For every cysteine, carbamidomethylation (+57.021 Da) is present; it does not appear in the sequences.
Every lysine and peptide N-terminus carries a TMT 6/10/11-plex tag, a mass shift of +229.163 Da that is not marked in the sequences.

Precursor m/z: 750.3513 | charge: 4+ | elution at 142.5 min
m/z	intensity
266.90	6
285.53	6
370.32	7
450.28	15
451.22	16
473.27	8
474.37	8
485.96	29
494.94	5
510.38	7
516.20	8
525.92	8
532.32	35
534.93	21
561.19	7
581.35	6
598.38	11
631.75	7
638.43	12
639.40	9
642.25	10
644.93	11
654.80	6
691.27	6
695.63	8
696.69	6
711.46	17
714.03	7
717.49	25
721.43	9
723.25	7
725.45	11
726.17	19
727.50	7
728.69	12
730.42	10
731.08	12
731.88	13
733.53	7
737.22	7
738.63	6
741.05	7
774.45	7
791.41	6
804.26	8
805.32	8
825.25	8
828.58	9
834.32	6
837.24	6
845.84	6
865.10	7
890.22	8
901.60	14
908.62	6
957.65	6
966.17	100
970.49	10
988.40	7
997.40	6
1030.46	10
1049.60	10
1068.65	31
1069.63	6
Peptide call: TVS(+79.97)VEGDAPGSDLSTAVDSPGSQPPYR
Posterior probability: 55%
Competing matches: T(+79.97)VSVEGDAPGSDLSTAVDSPGSQPPYR, probability 30%
Organism: Mus musculus | Measured neutral mass: 2997.376 Da
Ion assignments (top candidate): 532.32 is y4, 598.38 is b4-H3PO4, 726.17 is prec-H3PO4⁴⁺, 727.50 is b5-H3PO4, 730.42 is y6-NH3, 901.60 is y8, 966.17 is y19²⁺, 970.49 is y9-H2O or b8-H3PO4, 1068.65 is b8, 1069.63 is b8+i

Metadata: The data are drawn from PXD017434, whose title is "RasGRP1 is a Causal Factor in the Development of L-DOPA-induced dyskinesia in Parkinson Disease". Taxonomy: Mus musculus. Experimental condition: material: striatum; treatment: L-DOPA; extract: phosphopeptide enrichment (Fe-NTA). The digest was prepared with trypsin. Setup: Orbitrap Fusion, CID. Fragment m/z values are accurate only to about 0.5.